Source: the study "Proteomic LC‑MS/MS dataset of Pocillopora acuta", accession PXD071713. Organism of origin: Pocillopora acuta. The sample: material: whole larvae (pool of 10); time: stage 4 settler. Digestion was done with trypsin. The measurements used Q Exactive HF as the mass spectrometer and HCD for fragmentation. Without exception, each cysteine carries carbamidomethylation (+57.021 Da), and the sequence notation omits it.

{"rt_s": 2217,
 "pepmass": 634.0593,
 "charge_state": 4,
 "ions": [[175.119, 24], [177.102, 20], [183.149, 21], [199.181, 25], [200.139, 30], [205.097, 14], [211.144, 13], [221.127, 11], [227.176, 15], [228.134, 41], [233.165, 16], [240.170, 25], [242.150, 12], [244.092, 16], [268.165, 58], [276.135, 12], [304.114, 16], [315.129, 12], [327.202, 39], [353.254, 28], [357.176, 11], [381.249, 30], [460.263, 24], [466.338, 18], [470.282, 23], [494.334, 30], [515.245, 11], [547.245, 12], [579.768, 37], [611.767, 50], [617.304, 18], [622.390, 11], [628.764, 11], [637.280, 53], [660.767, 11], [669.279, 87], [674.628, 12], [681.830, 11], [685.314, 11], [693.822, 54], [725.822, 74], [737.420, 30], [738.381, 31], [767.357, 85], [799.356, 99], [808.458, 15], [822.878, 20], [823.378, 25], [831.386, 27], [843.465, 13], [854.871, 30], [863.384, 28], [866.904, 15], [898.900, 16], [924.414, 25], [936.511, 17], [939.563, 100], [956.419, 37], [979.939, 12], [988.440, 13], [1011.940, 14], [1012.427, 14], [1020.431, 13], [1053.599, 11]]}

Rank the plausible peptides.
1. GPILLQDAQFLDEM(+15.99)SHFDRER [98%]

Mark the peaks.
y1 at 175.119, internal PI-CO at 183.149, internal IL-CO at 199.181, internal PI at 211.144, internal IL at 227.176, a3 at 240.170, internal LQ at 242.150, internal QD at 244.092, b3 at 268.165, internal QF at 276.135, internal QDA at 315.129, a4 at 353.254, internal LQD at 357.176, b4 at 381.249, y3 at 460.263, a5 at 466.338, b5 at 494.334, y8-CH4SO 2+ at 515.245, y8 2+ at 547.245, y9-CH4SO 2+ at 579.768, y9 2+ at 611.767, b6 at 622.390, y10-CH4SO 2+ at 637.280, y10-NH3 2+ at 660.767, y10 2+ at 669.279, y11-CH4SO 2+ at 693.822, y11 2+ at 725.822, b7 at 737.420, y12-CH4SO 2+ at 767.357, y12 2+ at 799.356, b8 at 808.458, y13-CH4SO 2+ at 831.386, y13-NH3 2+ at 854.871, y13 2+ at 863.384, y14-CH4SO 2+ at 866.904, y14 2+ at 898.900, y15-CH4SO 2+ at 924.414, b9 at 936.511, y15 2+ at 956.419, y16-NH3 2+ at 1011.940

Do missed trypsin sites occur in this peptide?
No cut occurred after R19, so the count is 1.

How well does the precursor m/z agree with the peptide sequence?
The m/z calculates to 634.0590, so the error is +0.5 ppm.

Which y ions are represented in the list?
y1, y3, y8, y9, y10, y11, y12, y13, y14 and y15.